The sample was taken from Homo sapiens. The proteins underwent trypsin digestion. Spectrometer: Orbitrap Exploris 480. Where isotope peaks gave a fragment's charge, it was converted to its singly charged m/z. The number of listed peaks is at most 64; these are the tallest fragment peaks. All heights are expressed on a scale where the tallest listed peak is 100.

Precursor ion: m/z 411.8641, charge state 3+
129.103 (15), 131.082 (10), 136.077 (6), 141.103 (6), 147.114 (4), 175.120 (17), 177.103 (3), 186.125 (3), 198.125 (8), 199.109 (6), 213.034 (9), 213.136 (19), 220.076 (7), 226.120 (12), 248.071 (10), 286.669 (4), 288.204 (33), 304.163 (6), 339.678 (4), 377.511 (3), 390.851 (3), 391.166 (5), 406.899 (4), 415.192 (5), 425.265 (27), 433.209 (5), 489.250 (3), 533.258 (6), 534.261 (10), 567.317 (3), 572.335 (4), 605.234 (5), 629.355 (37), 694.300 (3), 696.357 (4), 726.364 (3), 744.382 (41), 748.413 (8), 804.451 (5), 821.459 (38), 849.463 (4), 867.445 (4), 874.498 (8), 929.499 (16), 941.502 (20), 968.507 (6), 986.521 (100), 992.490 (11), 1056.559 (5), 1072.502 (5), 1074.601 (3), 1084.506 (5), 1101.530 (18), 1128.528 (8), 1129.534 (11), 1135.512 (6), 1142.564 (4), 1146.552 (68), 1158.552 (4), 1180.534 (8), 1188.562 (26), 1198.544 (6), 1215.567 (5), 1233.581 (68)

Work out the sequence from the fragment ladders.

The precursor appears at m/z 411.8641 with charge 3+; its neutral mass is 1232.570 Da.

Reading from the C-terminal end, the y series starts at water plus a proton (19.018):
y1 175.120: +156.102 = R
y2 288.204: +113.084 = L/I
y3 425.265: +137.061 = H
y4 572.335: +147.070 = F
y5 629.355: +57.020 = G
y6 744.382: +115.027 = D
y7 929.499: +185.117 = K(+57.02)
y8 986.521: +57.022 = G
y9 1146.552: +160.031 = C(+57.02)
Gap from the last y ion to MH+: 87.03 = S

Reading from the N-terminal end, the b series starts at a proton (1.007):
b2 248.071: +247.064 = tentatively C(+57.02) + S, order unknown
b ion 605.234: +357.163 = a gap, left open

The peptide comes out as SC[Carbamidomethyl]GK[Carbamidomethyl]DGFHIR, calculated mass 1232.572 Da. Caveat: nothing in these steps tells L from I.

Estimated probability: 90%
What each peak is: 175.120 (y1), 213.136 (y3 2+), 220.076 (a2), 248.071 (b2), 286.669 (y4 2+), 288.204 (y2), 415.192 (internal-GK[Carbamidomethyl]DG), 425.265 (y3), 572.335 (y4), 605.234 (b5), 629.355 (y5), 744.382 (y6), 929.499 (y7), 968.507 (y8-H2O), 986.521 (y8), 1129.534 (y9-NH3), 1146.552 (y9), 1233.581 (precursor)